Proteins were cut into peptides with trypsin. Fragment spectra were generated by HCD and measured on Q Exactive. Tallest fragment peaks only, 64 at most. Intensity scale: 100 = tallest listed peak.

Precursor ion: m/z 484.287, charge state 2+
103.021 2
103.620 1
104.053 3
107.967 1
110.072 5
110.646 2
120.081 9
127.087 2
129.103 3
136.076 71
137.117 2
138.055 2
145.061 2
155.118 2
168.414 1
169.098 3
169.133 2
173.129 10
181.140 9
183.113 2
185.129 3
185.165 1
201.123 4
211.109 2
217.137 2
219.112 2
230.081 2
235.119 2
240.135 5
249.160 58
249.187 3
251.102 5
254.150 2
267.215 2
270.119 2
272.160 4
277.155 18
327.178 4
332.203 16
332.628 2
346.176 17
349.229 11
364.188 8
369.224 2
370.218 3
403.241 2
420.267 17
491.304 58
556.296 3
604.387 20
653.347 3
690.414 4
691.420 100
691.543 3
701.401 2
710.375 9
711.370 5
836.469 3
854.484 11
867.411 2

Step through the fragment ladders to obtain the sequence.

The precursor appears at m/z 484.287 with charge 2+; its neutral mass is 966.559 Da.

Stepping through the y ions from the C-terminus, beginning from water plus a proton (19.018):
y1 181.140: +162.122 = R(+6.02)
y3 349.229: +168.089 = a gap (could be A + P, in either order)
y4 420.267: +71.038 = A
y5 491.304: +71.037 = A
y6 604.387: +113.083 = L/I
y7 691.420: +87.033 = S
y8 854.484: +163.064 = Y
Remainder from the last y ion to MH+: 113.08 = L/I

Take a proton (1.007) as the start and read the b series from the N-terminus:
b2 277.155: +276.148 = a gap (could be L/I + Y, in either order)
b3 364.188: +87.033 = S

What the steps support is LYSLAA<168.089>R[+6.0201]; they leave the rest open. Each L may be isoleucine.

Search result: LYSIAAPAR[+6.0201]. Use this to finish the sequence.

- PA: calculated 168.090, observed 168.089
Total: 966.559 Da calculated, 966.559 Da from the precursor.

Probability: 99%
Fragment assignments:
691.420	y7
136.076	immonium Y
249.160	a2
491.304	y5
604.387	y6
277.155	b2
346.176	b3-H2O
420.267	y4
332.203	y3-NH3
349.229	y3
854.484	y8
173.129	internal SI-CO
181.140	y1
364.188	b3
240.135	internal AAP
251.102	internal YS
272.160	internal SIA
201.123	internal SI
169.098	internal AP
185.129	internal IA
836.469	y8-H2O
254.150	internal SIA-H2O
403.241	y4-NH3
183.113	internal SI-H2O